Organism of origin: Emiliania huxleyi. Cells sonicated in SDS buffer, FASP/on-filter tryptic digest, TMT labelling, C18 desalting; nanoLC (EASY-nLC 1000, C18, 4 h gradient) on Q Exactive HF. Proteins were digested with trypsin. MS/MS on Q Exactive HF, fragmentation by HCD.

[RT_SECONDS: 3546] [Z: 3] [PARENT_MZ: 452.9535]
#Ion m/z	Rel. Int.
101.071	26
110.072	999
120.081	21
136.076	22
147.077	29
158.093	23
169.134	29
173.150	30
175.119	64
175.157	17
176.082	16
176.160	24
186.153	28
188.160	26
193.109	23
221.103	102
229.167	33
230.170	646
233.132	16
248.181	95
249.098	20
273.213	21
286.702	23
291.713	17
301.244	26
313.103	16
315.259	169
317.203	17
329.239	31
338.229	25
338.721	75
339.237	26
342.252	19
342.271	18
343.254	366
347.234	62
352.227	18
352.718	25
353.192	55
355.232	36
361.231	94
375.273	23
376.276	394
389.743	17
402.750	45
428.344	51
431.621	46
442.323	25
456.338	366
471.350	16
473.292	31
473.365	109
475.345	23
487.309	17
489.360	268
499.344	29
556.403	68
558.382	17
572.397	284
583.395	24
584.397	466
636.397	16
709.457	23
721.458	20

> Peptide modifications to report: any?
Yes, list a TMT 6/10/11-plex tag on the N-terminus, oxidation on M5 and a TMT 6/10/11-plex tag on K7.

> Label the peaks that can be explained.
y(1) +K(tmt)	376.276
y(2) +L	489.360
y(3) +M(ox)	636.397
b(1) +(tmt)-I	343.254
b(2) +I	456.338
b(3) +Q	584.397
b(4) +H	721.458
b(4)++	361.231
y(2)-H2O	471.350
y(3)-CH4SO	572.397
y(4)-CH4SO	709.457
b(4)-H2O++	352.227
b(4)-NH3++	352.718
a(1)	315.259
a(2)	428.344
a(3)	556.403
parent-CH4SO+++	431.621
imm. Q	101.071
imm. H	110.072
whole tag	230.170

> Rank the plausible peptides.
1. (tmt)-IIQHM(ox)LK(tmt) 99%

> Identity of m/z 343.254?
m/z 343.254 is assigned as b(1), that is, the first residue (I), charge 1+.